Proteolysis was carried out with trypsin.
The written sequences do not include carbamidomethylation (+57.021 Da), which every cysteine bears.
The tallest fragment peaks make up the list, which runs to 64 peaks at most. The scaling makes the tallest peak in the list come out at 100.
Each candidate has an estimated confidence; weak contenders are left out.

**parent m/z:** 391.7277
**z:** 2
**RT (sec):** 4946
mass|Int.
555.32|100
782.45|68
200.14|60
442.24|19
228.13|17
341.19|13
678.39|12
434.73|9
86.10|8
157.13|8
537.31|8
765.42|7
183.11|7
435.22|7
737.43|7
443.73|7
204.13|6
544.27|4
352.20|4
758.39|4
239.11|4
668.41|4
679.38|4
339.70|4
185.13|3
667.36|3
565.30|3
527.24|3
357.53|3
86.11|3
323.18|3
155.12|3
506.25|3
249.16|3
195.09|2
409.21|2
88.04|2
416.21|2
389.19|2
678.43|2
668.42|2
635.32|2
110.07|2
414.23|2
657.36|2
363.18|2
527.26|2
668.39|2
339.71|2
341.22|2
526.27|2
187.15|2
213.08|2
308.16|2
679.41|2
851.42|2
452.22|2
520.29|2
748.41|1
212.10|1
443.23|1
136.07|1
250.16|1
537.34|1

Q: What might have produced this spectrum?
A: NILTHGK
Assignment confidence: almost certain, 98%

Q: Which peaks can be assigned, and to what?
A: 86.10 immonium L/I; 110.07 immonium H; 195.09 HG internal; 200.14 a2; 204.13 y2; 228.13 b2; 239.11 TH internal; 323.18 y3-H2O; 341.19 y3; 341.22 b3; 352.20 LTH internal; 442.24 y4; 537.31 y5-H2O; 555.32 y5; 668.41 y6; 782.45 prec